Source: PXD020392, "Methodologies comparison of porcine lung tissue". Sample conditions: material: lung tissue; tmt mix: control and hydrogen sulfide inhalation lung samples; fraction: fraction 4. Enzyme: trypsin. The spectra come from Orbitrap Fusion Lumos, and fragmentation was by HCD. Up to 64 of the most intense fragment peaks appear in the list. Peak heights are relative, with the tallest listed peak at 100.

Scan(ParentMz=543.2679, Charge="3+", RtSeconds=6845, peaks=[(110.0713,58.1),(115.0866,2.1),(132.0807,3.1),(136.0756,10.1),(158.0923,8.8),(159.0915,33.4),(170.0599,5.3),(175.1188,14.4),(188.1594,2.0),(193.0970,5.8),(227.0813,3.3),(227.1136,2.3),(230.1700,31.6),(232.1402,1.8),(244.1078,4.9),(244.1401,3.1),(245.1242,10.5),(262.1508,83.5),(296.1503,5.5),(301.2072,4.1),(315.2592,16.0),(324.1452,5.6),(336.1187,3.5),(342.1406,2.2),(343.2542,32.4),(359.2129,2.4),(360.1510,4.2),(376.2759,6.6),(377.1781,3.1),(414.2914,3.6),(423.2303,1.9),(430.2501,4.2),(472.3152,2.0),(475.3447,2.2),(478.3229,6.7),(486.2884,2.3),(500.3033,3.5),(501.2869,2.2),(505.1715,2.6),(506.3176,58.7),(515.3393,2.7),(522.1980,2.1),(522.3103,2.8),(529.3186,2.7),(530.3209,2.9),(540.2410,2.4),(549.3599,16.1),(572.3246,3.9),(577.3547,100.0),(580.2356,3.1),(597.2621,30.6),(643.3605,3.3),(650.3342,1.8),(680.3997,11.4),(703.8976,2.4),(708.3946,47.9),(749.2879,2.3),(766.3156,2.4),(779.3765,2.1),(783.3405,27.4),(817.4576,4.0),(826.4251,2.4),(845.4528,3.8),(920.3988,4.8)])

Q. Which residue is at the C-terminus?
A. Residue: arginine (R).

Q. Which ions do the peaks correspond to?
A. y1 +R = 175.1188; y2 +S = 262.1508; y3 +D = 377.1781; y4 +Y = 540.2410; y5 +G = 597.2621; y6 +W = 783.3405; y7 +H = 920.3988; b1 +[TMT6plex]-I = 343.2542; b2 +Y = 506.3176; b3 +A = 577.3547; b4 +M = 708.3946; b5 +H = 845.4528; b5++ = 423.2303; y1-NH3 = 158.0923; y2-H2O = 244.1401; y2-NH3 = 245.1242; y3-NH3 = 360.1510; y5-NH3 = 580.2356; y6-NH3 = 766.3156; a1 = 315.2592; a2 = 478.3229; a3 = 549.3599; a4 = 680.3997; a5 = 817.4576; internal WG = 244.1078; internal HW-CO = 296.1503; internal HW = 324.1452; internal GYD = 336.1187; internal WGYD = 522.1980; Imm-H = 110.0713; Imm-Y = 136.0756; Imm-W = 159.0915; cleaved tag = 230.1700

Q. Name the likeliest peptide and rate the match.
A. [TMT6plex]-IYAMHWGYDSR
Assignment confidence: confident

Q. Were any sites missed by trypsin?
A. No missed cleavages.